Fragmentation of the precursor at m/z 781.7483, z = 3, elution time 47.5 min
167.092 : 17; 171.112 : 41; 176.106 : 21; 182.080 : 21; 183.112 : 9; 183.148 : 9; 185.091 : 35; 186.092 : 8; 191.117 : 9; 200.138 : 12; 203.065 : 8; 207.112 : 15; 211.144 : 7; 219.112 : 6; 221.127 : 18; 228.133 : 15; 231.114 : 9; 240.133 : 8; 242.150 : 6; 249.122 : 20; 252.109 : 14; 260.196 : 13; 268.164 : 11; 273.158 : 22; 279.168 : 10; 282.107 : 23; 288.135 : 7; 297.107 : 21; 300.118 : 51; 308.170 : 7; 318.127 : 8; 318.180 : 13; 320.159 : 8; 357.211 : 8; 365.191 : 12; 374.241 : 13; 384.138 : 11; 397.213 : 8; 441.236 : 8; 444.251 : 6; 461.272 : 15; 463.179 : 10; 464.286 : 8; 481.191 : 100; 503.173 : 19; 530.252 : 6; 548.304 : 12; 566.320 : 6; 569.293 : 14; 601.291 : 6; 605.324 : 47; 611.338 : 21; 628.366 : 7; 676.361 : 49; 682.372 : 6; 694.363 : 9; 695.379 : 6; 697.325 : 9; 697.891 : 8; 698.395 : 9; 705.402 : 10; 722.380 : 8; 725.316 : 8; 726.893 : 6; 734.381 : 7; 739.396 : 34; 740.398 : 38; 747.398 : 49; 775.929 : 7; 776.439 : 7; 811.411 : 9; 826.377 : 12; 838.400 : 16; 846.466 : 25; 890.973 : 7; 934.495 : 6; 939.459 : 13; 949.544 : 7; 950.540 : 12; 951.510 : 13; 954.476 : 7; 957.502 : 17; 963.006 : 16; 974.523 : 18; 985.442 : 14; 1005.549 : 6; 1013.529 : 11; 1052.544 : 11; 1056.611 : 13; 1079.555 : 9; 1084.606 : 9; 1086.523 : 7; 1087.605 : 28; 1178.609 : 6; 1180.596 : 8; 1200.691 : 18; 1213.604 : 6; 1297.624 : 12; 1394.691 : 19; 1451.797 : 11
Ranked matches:
- VAFTGSTEVGH(cam)LIQVAAGSSNLK (prob. 75%)
Matched peaks:
- 260.196: y2
- 374.241: y3
- 461.272: y4
- 548.304: y5
- 605.324: y6
- 676.361: y7
- 747.398: y8
- 846.466: y9
- 974.523: y10
- 1087.605: y11
- 1200.691: y12
- 697.891: y13^2
- 1451.797: y14
- 775.929: y15^2
- 890.973: y17^2
- 934.495: y18^2
- 963.006: y19^2
- 1013.529: y20^2
- 171.112: b2
- 318.180: b3
- 357.211: y3-NH3
- 957.502: y10-NH3
- 242.150: internal VAA
- 300.118: internal STE-H2O
- 318.127: internal STE
- 320.159: internal AFT
- 365.191: internal GH(cam)L
- 698.395: y13^2+i

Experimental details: Digestion: trypsin. Fragmentation technique: HCD.